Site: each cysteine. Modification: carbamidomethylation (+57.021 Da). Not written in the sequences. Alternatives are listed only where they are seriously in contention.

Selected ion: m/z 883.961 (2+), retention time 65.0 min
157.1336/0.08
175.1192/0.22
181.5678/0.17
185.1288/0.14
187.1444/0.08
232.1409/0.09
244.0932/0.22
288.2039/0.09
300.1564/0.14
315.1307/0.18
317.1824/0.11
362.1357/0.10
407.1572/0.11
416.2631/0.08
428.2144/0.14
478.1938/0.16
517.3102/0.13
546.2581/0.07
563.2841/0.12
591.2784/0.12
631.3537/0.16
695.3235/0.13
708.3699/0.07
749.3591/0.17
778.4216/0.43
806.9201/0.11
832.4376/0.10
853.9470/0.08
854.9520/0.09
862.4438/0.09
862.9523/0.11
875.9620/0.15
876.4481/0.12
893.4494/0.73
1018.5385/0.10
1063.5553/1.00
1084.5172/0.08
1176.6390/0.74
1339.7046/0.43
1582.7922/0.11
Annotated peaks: 1063.5553 [y8] | 1176.6390 [y9] | 893.4494 [y7] | 778.4216 [y6] | 1339.7046 [y10] | 175.1192 [y1] | 244.0932 [internal DQ] | 315.1307 [internal ADQ] | 631.3537 [y5] | 478.1938 [internal ADQY] | 300.1564 [b3] | 428.2144 [b4] | 185.1288 [b2] | 517.3102 [y4] | 591.2784 [b5] | 563.2841 [a5] | 407.1572 [internal DQY] | 1582.7922 [y12] | 288.2039 [y2] | 416.2631 [y3] | 157.1336 [a2]
Sequence: IADQYLK(+42.01)DFNTQLR
Confidence: 99%
Not ruled out: none found
PTMs: acetylation on K7 | Elemental formula: C79H123N21O25 | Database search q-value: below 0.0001 | Protein: Protein CBP3, mitochondrial (CBP3, P21560) | Residues: 209-222 | Taxon: Saccharomyces cerevisiae | Measured neutral mass: 1765.907 Da | Residues whose order the peaks leave open: I1-A2

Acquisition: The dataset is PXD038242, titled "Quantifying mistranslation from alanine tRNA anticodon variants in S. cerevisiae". Sample source (organism): Saccharomyces cerevisiae. Experimental condition: material: cells; medium: medium lacking leucine and uracil. The peptides come from proteins digested with trypsin. For these measurements the instrument was Orbitrap Eclipse and fragmentation was done by HCD.